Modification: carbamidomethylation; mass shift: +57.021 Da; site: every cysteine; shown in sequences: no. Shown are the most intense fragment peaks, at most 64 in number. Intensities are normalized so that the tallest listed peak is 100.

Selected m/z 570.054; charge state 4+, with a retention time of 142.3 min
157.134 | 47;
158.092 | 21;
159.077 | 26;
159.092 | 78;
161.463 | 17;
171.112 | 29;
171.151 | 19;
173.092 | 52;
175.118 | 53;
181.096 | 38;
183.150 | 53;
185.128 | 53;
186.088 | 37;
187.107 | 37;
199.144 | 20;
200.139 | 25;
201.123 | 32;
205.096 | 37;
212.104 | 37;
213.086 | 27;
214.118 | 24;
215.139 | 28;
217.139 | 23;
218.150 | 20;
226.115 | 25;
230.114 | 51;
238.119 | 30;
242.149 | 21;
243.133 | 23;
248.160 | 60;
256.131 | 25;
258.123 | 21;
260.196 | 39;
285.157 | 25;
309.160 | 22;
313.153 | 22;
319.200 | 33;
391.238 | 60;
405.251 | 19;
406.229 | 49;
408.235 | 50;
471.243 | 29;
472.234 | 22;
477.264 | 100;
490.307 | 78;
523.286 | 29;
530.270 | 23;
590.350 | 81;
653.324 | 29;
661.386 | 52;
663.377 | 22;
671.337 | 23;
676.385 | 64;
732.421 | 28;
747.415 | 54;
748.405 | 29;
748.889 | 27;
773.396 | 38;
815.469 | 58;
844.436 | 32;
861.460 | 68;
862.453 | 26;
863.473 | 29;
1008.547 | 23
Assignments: [(477.264, "y(5)"), (590.350, "y(6)"), (861.460, "y(9)"), (248.160, "y(2)"), (661.386, "y(7)"), (230.114, "int. ASA"), (406.229, "y(4)"), (773.396, "b(14) 2+"), (212.104, "int. ASA-H2O"), (319.200, "y(3)"), (844.436, "b(16) 2+"), (732.421, "y(8)"), (472.234, "b(4)"), (242.149, "int. GAL")]
Leading candidate: EKN(deam)VDKDVVFGALEAALASATK
Reliability: likely
Next best: none in contention

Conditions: Source species: Cupriavidus metallidurans CH34. Sample details: medium: Tris-buffered mineral salt medium with sodium gluconate. The protein sample was treated with trypsin for digestion. MS/MS on Orbitrap Exploris 480, fragmentation by HCD.